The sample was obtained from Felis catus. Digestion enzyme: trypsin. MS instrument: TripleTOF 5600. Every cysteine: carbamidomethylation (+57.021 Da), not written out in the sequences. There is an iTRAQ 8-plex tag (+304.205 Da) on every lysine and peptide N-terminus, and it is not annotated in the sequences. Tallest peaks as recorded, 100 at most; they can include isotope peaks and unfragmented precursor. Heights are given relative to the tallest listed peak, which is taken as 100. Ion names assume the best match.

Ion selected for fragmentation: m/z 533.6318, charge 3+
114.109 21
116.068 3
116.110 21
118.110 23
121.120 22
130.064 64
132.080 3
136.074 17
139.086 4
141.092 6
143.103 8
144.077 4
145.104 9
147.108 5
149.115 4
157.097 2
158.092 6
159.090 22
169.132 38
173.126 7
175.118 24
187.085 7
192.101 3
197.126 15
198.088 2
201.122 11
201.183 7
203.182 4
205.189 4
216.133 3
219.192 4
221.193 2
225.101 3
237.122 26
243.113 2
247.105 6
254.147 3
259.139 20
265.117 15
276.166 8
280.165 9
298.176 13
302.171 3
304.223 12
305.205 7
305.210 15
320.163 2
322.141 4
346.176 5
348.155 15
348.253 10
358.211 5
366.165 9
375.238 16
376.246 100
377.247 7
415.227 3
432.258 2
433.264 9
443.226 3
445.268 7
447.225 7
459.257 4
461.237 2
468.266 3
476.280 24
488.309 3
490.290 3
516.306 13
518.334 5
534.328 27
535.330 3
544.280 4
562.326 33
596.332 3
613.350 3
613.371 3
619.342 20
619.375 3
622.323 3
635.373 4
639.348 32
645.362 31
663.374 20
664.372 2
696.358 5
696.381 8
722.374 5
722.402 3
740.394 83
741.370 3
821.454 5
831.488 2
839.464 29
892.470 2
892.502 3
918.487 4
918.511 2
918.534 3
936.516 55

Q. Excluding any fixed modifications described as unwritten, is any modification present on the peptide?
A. No, none to report.

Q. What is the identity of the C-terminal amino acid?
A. Arginine, R.

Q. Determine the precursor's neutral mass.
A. It comes to 1597.874 Da, via (m/z − 1.00728) × 3.

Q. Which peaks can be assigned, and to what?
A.
175.118  y1+ +R
276.166  y2+ +T
375.238  y3+ +V
476.280  y4+ +T
639.348  y5+ +Y
740.394  y6+ +T
839.464  y7+ +V
936.516  y8+ +P
376.246  b1+ +A
562.326  b2+ +W
663.374  b3+ +T
158.092  y1-NH3+
259.139  y2-NH3+
358.211  y3-NH3+
459.257  y4-NH3+
622.323  y5-NH3+
722.374  y6-H2O+
821.454  y7-H2O+
918.511  y8-H2O+
645.362  b3-H2O+
348.253  a1+
635.373  a3+
169.132  internal PV-CO
173.126  internal VT-CO
197.126  internal PV
201.122  internal VT
237.122  internal TY-CO
247.105  internal TY-H2O
265.117  internal TY
280.165  internal TPV-H2O
298.176  internal TPV
302.171  internal TVT
348.155  internal TYT-H2O
366.165  internal TYT
461.237  internal PVTY
136.074  imm. Y
159.090  imm. W
305.210  tag ion
114.109  reporter
116.110  reporter
118.110  reporter
121.120  reporter
377.247  b1+ iso1
664.372  b3+ iso1

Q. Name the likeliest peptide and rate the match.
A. AWTPVTYTVTR
ID confidence: 0.99
Alternatives: none close